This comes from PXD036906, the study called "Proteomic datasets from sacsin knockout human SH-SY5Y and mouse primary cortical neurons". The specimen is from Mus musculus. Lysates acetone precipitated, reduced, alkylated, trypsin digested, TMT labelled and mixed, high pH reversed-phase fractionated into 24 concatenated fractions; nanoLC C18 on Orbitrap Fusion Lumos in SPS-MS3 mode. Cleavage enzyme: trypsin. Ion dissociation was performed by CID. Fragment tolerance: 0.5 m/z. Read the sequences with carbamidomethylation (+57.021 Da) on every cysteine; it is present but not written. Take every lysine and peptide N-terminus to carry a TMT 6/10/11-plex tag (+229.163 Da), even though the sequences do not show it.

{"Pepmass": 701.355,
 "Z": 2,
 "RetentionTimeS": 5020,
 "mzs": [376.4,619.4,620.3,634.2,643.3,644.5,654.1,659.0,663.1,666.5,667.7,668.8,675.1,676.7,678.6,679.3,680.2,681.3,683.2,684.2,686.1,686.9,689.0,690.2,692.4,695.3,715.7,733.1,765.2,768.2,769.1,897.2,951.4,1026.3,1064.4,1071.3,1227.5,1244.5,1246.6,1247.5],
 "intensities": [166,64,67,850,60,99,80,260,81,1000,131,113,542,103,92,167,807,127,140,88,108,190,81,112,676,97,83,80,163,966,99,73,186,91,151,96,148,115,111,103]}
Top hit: TTSDMWLYR (near certain, 99%)
Modified residues: only the fixed ones
Elemental formula: C60[13C]4H97N14[15N]O18S
Theoretical neutral mass: 1400.6961 Da
Matched intensity: 40%
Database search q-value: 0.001
Organism: Mus musculus
Measured neutral mass: 1400.695 Da
Ions assigned:
ion	m/z
y4-H2O	619.4
y4-NH3	620.3
b4	634.2
parent-H2O(2+)	692.4
b5	765.2
y5	768.2
y5 iso1	769.1
b6	951.4
b7	1064.4
y8	1071.3
b8	1227.5